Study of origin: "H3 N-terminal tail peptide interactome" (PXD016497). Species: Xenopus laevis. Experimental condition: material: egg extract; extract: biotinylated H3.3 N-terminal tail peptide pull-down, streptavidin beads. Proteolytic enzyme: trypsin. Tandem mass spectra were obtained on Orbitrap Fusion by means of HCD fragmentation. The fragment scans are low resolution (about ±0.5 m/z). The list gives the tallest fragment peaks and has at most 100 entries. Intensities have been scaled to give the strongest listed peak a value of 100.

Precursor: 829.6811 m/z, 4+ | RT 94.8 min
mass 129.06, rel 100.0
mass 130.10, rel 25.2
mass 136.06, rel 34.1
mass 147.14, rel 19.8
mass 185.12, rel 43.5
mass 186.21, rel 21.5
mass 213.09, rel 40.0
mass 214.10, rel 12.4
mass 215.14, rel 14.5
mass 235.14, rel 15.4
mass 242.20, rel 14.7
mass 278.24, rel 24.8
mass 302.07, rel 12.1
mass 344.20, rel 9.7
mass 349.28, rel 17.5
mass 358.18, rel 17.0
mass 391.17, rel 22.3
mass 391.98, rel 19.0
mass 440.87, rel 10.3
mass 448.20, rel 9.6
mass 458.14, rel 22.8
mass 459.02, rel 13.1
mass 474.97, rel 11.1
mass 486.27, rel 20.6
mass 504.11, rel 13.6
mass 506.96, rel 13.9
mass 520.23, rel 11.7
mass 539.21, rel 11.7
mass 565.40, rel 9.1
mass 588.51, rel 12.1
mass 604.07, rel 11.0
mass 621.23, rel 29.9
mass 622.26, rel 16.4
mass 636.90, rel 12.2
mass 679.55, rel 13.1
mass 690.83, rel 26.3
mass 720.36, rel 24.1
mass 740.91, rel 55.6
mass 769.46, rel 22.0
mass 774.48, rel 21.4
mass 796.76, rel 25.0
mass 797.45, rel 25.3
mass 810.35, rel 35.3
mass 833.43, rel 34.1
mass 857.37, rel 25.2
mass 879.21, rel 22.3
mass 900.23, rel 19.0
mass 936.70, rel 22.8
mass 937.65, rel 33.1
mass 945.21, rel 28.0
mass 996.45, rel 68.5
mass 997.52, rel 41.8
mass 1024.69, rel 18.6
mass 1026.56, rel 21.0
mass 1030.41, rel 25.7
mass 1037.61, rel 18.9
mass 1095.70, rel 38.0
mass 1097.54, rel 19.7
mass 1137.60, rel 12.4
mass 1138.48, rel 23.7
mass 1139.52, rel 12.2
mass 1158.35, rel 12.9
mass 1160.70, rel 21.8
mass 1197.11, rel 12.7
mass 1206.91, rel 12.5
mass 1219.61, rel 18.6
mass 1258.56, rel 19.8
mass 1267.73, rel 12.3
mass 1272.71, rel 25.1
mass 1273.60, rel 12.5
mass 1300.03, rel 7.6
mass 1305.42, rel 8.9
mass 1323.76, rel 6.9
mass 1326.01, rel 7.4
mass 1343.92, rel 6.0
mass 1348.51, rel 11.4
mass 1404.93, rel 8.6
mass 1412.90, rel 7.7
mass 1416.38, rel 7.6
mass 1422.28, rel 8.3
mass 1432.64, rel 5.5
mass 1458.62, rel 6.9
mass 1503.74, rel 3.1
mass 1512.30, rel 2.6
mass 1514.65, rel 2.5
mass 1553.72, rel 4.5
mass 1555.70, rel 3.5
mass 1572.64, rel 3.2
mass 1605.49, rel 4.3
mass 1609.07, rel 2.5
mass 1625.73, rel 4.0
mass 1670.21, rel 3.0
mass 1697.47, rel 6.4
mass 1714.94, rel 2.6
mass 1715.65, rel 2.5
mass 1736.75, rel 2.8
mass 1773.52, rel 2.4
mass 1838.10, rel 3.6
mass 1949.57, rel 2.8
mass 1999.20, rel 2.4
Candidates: {"YGQHPNIITLKDVYDDGKYVYLVTELMK": 0.99}
Modifications: none | Calculated mass: 3314.6897 Da | Order not fixed by the main ion series: Y1-H4, P5-I7, T9-L10, K11-D12, V13-D15, D16-K18
Fragment assignments: 129.06 y1-H2O, 136.06 immonium Y, 147.14 y1, 278.24 y2, 349.28 b6++ or b3, 391.17 y3, 458.14 a4, 486.27 b4, 520.23 y4, 621.23 y5, 690.83 b12++, 720.36 y6, 810.35 b7, 833.43 y7, 879.21 b15++, 996.45 y8, 997.52 y8 13C, 1095.70 y9, 1137.60 b10, 1160.70 b20++, 1197.11 y20++, 1258.56 y10, 1348.51 b23++, 1625.73 b14-NH3